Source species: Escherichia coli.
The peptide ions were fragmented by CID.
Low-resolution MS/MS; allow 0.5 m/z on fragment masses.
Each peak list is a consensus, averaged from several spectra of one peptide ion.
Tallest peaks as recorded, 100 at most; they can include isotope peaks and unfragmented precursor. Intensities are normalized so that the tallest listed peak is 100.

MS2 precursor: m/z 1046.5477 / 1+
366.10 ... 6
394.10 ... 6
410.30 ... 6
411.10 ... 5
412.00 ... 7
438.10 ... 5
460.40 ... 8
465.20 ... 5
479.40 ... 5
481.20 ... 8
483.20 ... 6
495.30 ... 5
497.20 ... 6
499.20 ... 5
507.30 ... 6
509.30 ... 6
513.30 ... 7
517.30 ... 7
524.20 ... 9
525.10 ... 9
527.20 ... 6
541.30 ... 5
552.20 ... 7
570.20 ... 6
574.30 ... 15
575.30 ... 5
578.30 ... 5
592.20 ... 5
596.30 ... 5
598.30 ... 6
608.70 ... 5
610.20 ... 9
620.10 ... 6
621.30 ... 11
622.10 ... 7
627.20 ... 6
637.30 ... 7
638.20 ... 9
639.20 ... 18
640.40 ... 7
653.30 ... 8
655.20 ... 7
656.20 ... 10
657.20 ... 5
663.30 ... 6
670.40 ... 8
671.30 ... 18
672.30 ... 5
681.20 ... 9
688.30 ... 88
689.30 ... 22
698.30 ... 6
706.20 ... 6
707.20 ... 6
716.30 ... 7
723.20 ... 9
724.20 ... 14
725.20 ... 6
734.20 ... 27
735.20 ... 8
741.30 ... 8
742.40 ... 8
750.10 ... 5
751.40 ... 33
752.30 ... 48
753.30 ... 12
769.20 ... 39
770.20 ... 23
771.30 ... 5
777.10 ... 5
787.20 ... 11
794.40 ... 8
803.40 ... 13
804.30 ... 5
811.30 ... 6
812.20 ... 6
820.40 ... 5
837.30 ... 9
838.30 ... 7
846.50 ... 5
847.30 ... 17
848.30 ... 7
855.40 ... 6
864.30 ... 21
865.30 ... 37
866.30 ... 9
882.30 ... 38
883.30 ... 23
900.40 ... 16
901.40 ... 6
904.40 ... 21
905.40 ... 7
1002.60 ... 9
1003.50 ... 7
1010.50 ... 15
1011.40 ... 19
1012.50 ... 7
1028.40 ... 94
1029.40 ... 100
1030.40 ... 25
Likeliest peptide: AATDNGGSLIK (99%)
PTMs: none
Formula: C43H75N13O17
Matched intensity: 36%
Source protein: ATP synthase gamma chain (atpG, P0ABA6)
Residues: 249-259
Protein's organism: Escherichia coli
Assignments:
574.30	y(6)
575.30	y(6) isotope
656.20	b(8)-H2O
657.20	b(8)-H2O isotope
670.40	y(7)-H2O
671.30	y(7)-NH3
672.30	y(7)-NH3 isotope
688.30	y(7)
689.30	y(7) isotope
769.20	b(9)-H2O
770.20	b(9)-H2O isotope
803.40	y(8)
804.30	y(8) isotope
882.30	b(10)-H2O
883.30	b(10)-H2O isotope
900.40	b(10)
901.40	b(10) isotope
904.40	y(9)
905.40	y(9) isotope
1028.40	precursor-H2O